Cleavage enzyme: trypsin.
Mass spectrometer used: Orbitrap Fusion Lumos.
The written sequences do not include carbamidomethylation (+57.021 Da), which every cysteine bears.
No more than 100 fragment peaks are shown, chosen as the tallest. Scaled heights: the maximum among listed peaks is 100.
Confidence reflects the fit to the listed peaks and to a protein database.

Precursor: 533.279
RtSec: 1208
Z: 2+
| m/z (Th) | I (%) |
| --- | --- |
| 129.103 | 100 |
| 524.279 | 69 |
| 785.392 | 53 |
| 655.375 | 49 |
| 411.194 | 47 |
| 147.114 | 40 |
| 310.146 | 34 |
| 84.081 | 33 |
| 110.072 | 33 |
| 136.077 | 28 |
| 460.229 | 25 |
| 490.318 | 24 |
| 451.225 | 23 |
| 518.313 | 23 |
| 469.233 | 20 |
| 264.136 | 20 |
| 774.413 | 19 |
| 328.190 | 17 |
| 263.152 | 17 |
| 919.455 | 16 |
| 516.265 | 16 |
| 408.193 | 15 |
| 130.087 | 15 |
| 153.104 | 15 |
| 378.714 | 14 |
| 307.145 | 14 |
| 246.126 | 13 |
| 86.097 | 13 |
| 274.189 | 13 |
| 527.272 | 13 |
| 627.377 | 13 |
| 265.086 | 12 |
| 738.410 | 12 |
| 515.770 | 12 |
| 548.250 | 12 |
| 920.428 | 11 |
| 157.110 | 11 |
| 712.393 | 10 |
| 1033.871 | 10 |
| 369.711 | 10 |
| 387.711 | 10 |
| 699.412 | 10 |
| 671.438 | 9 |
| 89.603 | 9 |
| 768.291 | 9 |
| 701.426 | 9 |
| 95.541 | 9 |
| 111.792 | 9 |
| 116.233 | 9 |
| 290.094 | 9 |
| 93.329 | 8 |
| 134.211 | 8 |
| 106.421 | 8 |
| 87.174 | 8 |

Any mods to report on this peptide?
Yes. To report: dioxidation on M7.

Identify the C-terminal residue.
Lysine [K].

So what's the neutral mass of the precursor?
1064.543 Da = 2 × (m/z − 1.00728).

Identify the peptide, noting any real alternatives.
RFTIHTM(+31.99)K
Confidence in the match: probable, 90%

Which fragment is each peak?
mz,ion
84.081,immonium K-17
86.097,immonium L/I
110.072,immonium H
129.103,y1-18
130.087,y1-17
147.114,y1
265.086,int(TM(+31.99))
310.146,y2
328.190,b5^2+
369.711,b6-18^2+
378.714,b6^2+
411.194,y3
451.225,b7-18^2+
460.229,b7^2+
490.318,a4
518.313,b4
524.279,p-18^2+
548.250,y4
627.377,a5
655.375,b5
738.410,b6-18
919.455,b7

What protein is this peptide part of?
Cell division protein FtsX (CTM50_06020, A0A2A6EPX8), residues 193 to 200 (not unique: other genes encoding it, 4).

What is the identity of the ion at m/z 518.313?
The ion at m/z 518.313 is b4, corresponding to the first 4 residues (RFTI), charge 1+.

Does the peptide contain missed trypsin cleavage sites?
Number missed: 1, directly after R1.

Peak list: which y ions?
y1, y2, y3 and y4.